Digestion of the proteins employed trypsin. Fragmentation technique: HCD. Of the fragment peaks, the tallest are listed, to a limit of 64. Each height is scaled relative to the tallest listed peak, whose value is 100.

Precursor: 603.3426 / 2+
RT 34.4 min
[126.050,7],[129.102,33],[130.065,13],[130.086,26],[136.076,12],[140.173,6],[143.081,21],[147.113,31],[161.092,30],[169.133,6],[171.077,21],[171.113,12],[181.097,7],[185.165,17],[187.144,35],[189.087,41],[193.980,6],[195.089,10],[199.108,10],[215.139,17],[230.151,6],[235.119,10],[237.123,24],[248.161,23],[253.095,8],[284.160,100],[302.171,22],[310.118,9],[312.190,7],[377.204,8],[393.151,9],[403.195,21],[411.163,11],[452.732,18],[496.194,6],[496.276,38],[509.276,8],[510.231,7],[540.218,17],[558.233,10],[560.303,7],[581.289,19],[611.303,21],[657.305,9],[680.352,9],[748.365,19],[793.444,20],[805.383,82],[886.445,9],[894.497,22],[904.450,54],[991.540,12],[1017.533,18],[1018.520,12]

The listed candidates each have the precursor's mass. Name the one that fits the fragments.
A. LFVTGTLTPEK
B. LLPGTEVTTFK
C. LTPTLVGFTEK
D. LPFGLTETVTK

Best fit: C
Looking at matched b and y ions, we get 1 for A, 2 for B, 10 for C and 2 for D.

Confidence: strong
Fragment matches: y1-H2O at 129.102, y1-NH3 at 130.086, y1 at 147.113, a2 at 187.144, b2 at 215.139, b3 at 312.190, y3 at 377.204, y9++ at 496.276, y5 at 581.289, y6 at 680.352, y7 at 793.444, y8 at 894.497, y9 at 991.540